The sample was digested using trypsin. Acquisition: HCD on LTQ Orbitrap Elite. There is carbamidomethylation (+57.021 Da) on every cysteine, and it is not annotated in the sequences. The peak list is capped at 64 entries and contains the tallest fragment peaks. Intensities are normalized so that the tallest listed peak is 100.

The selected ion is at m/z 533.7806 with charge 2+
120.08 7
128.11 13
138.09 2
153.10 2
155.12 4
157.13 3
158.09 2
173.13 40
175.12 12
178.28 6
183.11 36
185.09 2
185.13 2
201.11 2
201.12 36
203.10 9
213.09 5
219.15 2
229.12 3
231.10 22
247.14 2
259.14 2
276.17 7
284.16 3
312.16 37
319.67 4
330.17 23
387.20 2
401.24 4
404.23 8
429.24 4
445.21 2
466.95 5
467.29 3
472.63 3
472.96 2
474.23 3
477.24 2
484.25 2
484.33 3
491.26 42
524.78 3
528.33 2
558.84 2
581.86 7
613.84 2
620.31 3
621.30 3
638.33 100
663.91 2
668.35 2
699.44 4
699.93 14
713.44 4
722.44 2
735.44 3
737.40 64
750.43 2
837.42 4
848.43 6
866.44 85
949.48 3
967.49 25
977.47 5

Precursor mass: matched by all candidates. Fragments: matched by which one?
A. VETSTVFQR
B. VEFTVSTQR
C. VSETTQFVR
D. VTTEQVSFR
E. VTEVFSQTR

(E)
Count the b and y ions that match: 6 for A, 7 for B, 3 for C, 5 for D and 13 for E.

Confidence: 99%
Matched peaks:
ion	m/z
y5	638.33
y7	866.44
y6	737.40
y4	491.26
a2	173.13
b3-H2O	312.16
b2-H2O	183.11
b2	201.12
y8	967.49
b3	330.17
int. TE	231.10
y1	175.12
int. TE-CO	203.10
y3	404.23
immonium F	120.08
y2	276.17
y7-H2O	848.43
int. TE-H2O	213.09
y5++	319.67
b4	429.24
a4	401.24
y5-NH3	621.30
y8-H2O	949.48
int. EV	229.12
y4-NH3	474.23
prec-H2O++	524.78
y5-H2O	620.31
y2-NH3	259.14
int. TEVF	477.24
int. VF-CO	219.15
y1-NH3	158.09
int. VF	247.14
y8++	484.25
y3-NH3	387.20